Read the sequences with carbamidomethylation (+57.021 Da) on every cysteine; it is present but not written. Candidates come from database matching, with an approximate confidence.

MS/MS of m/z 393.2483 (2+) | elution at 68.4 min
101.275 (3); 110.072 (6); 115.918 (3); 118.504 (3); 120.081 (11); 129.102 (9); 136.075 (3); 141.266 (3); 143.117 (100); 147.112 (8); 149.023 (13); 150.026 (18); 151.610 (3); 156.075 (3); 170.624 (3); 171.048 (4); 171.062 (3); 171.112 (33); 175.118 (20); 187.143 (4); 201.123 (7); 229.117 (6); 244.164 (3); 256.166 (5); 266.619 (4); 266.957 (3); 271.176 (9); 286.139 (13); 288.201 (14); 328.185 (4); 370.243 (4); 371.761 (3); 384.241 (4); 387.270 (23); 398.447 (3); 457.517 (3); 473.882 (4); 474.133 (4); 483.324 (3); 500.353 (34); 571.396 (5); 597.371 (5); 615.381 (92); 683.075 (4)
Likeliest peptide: GLDLVIR (99%)
Modified residues: none
Calculated monoisotopic mass: 784.4807 Da
Mass error: +1.7 ppm
Explained intensity: 73%
Cleavages seen: 5 of 6
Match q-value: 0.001
Order not fixed by the main ion series: G1-L2
Fragment annotation: y1 +R (175.118) | y2 +I (288.201) | y3 +V (387.270) | y4 +L (500.353) | y5 +D (615.381) | b2 +GL (171.112) | b3 +D (286.139) | y2-NH3 (271.176) | y3-NH3 (370.243) | y4-NH3 (483.324) | y5-H2O (597.371) | a2 (143.117) | precursor-H2O^2 (384.241) | int(LD-CO) (201.123) | int(LD) (229.117) | int(DLV) (328.185)

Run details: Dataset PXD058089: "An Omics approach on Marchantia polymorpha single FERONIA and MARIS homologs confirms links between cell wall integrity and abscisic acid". Sample organism: Marchantia polymorpha. Sample conditions: run type: fraction series; material: thallus with rhizoids; pooled conditions: Tak-1, Tak-2, Mpfer-1, Mpmri-1; extract: strong cation exchange fractionation; fraction: SCX fraction 8. The digest was prepared with trypsin. The peptide ions were fragmented by HCD; the mass spectrometer was Q Exactive Plus.